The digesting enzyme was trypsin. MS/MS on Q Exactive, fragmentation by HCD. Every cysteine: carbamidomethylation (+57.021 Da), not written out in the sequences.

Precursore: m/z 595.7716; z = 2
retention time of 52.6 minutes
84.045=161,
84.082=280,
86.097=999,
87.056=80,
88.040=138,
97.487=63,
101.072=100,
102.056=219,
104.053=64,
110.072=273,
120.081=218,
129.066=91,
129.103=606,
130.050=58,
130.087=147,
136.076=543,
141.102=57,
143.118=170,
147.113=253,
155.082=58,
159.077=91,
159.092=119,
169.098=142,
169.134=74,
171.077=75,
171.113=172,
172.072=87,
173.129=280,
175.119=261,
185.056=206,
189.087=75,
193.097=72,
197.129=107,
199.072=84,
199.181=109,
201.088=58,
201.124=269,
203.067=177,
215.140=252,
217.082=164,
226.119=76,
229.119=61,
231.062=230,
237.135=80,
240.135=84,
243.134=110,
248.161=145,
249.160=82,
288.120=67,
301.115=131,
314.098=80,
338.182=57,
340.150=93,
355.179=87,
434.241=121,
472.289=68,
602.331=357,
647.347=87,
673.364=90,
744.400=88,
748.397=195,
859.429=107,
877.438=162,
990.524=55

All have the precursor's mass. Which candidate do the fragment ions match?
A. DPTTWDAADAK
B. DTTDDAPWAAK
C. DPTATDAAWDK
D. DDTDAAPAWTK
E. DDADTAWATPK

Choice D (DDTDAAPAWTK). The b and y ions that match come to 1 for A, 2 for B, 1 for C, 8 for D and 4 for E.

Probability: 0.99
Fragment matches: y(1)-H2O+ = 129.103, y(5)+ = 602.331, Imm-K-NH3 = 84.082, y(1)+ = 147.113, b(2)+ = 231.062, a(2)+ = 203.067, y(1)-NH3+ = 130.087, y(2)+ = 248.161, a(1)+ = 88.040, y(3)+ = 434.241, Imm-W = 159.092, y(8)+ = 859.429, y(6)+ = 673.364, y(7)+ = 744.400, internal PAW = 355.179, internal AAP = 240.135, b(3)-H2O+ = 314.098, internal TDA = 288.120